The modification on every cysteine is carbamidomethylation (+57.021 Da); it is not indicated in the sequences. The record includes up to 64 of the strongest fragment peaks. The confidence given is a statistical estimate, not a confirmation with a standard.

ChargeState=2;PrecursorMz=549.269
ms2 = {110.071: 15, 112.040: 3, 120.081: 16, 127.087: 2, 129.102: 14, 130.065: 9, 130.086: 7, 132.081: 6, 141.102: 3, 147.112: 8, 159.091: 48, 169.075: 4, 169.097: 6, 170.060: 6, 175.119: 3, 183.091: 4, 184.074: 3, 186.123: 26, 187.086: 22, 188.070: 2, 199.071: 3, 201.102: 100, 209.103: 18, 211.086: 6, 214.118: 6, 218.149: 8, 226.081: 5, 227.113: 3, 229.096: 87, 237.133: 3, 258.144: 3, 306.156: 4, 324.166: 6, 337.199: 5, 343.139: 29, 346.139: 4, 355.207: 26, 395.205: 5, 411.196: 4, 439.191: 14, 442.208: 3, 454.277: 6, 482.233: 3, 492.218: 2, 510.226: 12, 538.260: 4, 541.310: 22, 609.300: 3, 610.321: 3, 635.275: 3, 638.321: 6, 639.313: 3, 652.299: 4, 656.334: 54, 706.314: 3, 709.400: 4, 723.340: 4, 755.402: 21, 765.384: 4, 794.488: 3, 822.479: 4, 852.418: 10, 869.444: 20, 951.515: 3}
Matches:
  [+42.0106]-WNVDSVHAK [high, 99%]
PTMs: acetylation on the N-terminus
Chemical formula: C49H72N14O15
Monoisotopic mass: 1096.5302 Da
Explained intensity: 76%
Neutral mass: 1096.523 Da
Order not fixed by the main ion series: none
Ion assignments: 110.071: imm H; 129.102: y1-H2O; 130.086: y1-NH3; 147.112: y1; 159.091: imm W; 186.123: internal NV-CO; 201.102: a1; 209.103: internal HA; 214.118: internal NV; 218.149: y2; 229.096: b1; 237.133: internal VH; 306.156: internal SVH-H2O; 324.166: internal SVH; 337.199: y3-H2O; 343.139: b2; 355.207: y3; 395.205: internal SVHA; 439.191: internal DSVH; 442.208: b3; 454.277: y4; 541.310: y5; 638.321: y6-H2O; 639.313: y6-NH3; 656.334: y6; 755.402: y7; 852.418: y8-NH3; 869.444: y8

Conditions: The analysed material came from Homo sapiens. The peptides result from digestion with trypsin. Fragmentation was carried out by HCD.